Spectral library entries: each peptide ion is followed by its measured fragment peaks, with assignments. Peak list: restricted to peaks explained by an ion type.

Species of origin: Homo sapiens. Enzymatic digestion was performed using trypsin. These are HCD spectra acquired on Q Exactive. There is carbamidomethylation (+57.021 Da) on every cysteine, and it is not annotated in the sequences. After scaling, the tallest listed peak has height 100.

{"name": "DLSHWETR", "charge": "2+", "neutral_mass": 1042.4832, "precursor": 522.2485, "mz": [110.07, 158.09, 175.12, 197.10, 201.12, 225.10, 229.12, 276.17, 364.68, 399.19, 405.21, 408.19, 411.18, 425.21, 453.21, 464.73, 513.24, 513.74, 574.26, 591.29, 611.29, 639.29, 728.34, 768.33, 797.37, 815.38], "relInt": [37, 3, 12, 8, 77, 24, 19, 47, 61, 9, 22, 48, 4, 8, 10, 12, 8, 7, 4, 100, 4, 4, 38, 8, 6, 70], "label": ["Imm-H", "y1-NH3", "y1", "int SH-CO", "a2", "int SH", "b2", "y2", "y5^2+", "y6-H2O^2+", "y3", "y6^2+", "int SHW", "a4", "b4", "y7^2+", "p-H2O^2+", "p-NH3^2+", "y4-NH3", "y4", "a5", "b5", "y5", "b6", "y6-H2O", "y6"]}
Estimated confidence: 99%

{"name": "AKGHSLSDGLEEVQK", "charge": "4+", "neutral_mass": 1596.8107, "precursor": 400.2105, "mz": [101.07, 102.06, 110.07, 129.10, 130.09, 147.11, 183.11, 195.09, 201.12, 228.13, 240.13, 241.08, 257.16, 258.14, 259.09, 275.17, 341.19, 357.18, 374.24, 389.70, 418.21, 427.21, 483.75, 485.27, 503.28, 614.31, 632.32, 681.36, 835.40, 853.41], "relInt": [21, 91, 10, 84, 32, 37, 23, 13, 22, 22, 22, 12, 42, 87, 16, 43, 18, 11, 45, 15, 27, 100, 15, 24, 57, 47, 52, 14, 13, 53], "label": ["Imm-Q", "Imm-E", "Imm-H", "y1-H2O", "y1-NH3", "y1", "b2-NH3", "int GH", "int SL", "int VQ", "b3-NH3", "int EE-H2O", "b3", "y2-NH3", "int EE", "y2", "b7^2+", "int EVQ", "y3", "b8-H2O^2+", "b9-H2O^2+", "b9^2+", "b10^2+", "y4-H2O", "y4", "y5-H2O", "y5", "b7", "b9-H2O", "b9"]}
Estimated confidence: 99%

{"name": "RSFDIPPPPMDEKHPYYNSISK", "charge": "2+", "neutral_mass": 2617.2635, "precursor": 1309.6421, "mz": [489.21, 506.23, 548.30, 619.32, 711.36, 716.37, 813.42, 815.39, 910.48, 954.46, 971.48, 1035.99, 1090.53, 1093.01, 1108.54, 1127.52, 1136.52, 1179.07, 1184.07, 1193.07, 1253.60, 1300.63, 1301.13, 1365.68, 1382.64, 1510.73, 1619.80, 1629.78, 1647.79, 1805.85, 1902.91, 1999.96, 2113.04], "relInt": [5, 100, 8, 58, 10, 12, 6, 6, 4, 6, 65, 4, 5, 6, 15, 4, 6, 6, 6, 11, 28, 18, 42, 14, 6, 16, 7, 6, 32, 4, 6, 18, 11], "label": ["b4-NH3", "b4", "y5", "b5", "y6", "b6", "b7", "b14-H2O^2+", "b8", "b16^2+", "y8", "b17^2+", "y9-H2O", "b18^2+", "y9", "b19-H2O^2+", "b19^2+", "y20-H2O^2+", "b20-H2O^2+", "b20^2+", "b11", "p-H2O^2+", "p-NH3^2+", "y11", "b12", "b13", "a14", "b14-H2O", "b14", "y15", "y16", "y17", "y18"]}
Estimated confidence: 99%